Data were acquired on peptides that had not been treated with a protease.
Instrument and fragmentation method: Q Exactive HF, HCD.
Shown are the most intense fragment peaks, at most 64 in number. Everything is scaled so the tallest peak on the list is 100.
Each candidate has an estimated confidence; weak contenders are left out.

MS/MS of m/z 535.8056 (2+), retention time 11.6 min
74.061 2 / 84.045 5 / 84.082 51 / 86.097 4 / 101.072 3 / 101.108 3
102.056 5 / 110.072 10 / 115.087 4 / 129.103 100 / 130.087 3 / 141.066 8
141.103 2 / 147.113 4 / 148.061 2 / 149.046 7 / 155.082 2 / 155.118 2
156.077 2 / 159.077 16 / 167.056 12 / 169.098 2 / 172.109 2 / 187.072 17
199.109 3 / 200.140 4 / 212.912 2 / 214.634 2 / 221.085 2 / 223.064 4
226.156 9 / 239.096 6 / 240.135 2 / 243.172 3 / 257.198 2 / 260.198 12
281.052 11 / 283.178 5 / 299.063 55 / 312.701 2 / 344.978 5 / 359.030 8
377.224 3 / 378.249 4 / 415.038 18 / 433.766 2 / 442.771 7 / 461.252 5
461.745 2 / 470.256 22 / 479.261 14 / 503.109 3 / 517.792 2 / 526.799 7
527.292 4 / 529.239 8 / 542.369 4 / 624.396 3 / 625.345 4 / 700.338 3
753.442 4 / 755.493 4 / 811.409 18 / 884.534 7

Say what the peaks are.
immonium E-H2O 84.045 | immonium K-NH3 84.082 | immonium L/I 86.097 | immonium K 101.108 | immonium E 102.056 | a2 159.077 | b2 187.072 | y2-NH3 243.172 | y2 260.198 | int(PGK) 283.178 | y7++ 378.249 | y8-H2O++ 433.766 | y8++ 442.771 | b9-H2O++ 461.252 | b9-NH3++ 461.745 | b9++ 470.256 | prec-H2O++ 526.799 | prec-NH3++ 527.292 | b5 529.239 | y5 542.369 | y7 755.493 | b8 811.409 | y8 884.534

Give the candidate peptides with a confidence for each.
GEEGRPGKKL
Chance of being right: 99%

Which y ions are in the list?
y2, y5, y7 and y8.